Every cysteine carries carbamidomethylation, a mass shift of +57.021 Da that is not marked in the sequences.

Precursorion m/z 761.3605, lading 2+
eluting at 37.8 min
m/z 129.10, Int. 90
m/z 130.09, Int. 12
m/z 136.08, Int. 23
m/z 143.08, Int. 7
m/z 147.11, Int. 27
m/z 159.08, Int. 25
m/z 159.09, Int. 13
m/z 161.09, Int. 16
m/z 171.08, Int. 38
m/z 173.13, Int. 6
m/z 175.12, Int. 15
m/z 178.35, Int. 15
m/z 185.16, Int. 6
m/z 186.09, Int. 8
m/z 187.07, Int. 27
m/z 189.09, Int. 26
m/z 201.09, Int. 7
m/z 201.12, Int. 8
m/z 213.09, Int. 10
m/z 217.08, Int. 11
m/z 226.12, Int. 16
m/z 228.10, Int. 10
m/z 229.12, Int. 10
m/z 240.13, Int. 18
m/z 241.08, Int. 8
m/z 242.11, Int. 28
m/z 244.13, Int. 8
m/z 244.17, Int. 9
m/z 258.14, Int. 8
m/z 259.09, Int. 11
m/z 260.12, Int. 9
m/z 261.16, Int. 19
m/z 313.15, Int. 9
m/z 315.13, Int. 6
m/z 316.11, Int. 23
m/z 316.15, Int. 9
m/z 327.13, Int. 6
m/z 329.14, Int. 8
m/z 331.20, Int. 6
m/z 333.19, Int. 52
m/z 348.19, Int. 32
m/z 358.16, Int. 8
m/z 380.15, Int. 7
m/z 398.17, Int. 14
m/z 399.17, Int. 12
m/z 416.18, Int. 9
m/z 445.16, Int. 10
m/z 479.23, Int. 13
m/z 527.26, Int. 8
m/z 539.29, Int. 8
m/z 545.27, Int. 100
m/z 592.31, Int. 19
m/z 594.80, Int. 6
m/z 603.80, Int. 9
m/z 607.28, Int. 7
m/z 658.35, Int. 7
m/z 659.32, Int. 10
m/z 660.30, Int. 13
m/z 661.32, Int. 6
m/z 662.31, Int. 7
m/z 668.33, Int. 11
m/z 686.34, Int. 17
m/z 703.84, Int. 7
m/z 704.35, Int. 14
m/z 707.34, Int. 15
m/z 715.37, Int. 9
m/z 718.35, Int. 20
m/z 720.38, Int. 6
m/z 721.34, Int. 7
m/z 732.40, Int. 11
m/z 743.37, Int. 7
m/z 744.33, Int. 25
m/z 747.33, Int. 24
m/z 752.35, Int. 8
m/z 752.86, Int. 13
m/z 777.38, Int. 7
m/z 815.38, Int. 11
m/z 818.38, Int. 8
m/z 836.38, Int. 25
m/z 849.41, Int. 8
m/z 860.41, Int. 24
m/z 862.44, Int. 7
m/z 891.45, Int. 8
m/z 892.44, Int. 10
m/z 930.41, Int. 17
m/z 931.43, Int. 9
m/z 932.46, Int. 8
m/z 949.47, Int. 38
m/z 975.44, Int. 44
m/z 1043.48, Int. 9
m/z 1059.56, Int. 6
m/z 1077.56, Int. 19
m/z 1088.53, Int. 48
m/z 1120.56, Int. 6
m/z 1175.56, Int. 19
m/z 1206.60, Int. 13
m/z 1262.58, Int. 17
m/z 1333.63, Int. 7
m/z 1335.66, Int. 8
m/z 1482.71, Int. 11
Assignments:
147.11	y1
261.16	y2
348.19	y3
479.23	y4
592.31	y5
707.34	y6
836.38	y7
949.47	y8
1077.56	y9
539.29	y9++
1206.60	y10
603.80	y10++
1335.66	y11
668.33	y11++
703.84	y12++
187.07	b2
316.11	b3
445.16	b4
686.34	b6
815.38	b7
930.41	b8
1043.48	b9
129.10	y1-H2O
130.09	y1-NH3
244.13	y2-NH3
818.38	y7-H2O
1059.56	y9-H2O
594.80	y10-H2O++
659.32	y11-H2O++
159.08	a2
752.35	prec-H2O++
358.16	int. LED
752.86	prec-H2O++ 13C
Putative IDs:
1) DAEEKLEDLMSNK: almost certain
PTMs: none; Molecular formula: C62H104N16O26S; Error: +2.4 ppm; Share of listed intensity explained: 37%; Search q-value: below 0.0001; Residues the ladder does not order: none

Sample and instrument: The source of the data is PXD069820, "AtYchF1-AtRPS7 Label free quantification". The sample originates from Arabidopsis thaliana. Experimental condition: material: whole seedlings; time: 11 days old. Enzyme used for proteolysis: trypsin. Instrument: Orbitrap Fusion Lumos, HCD.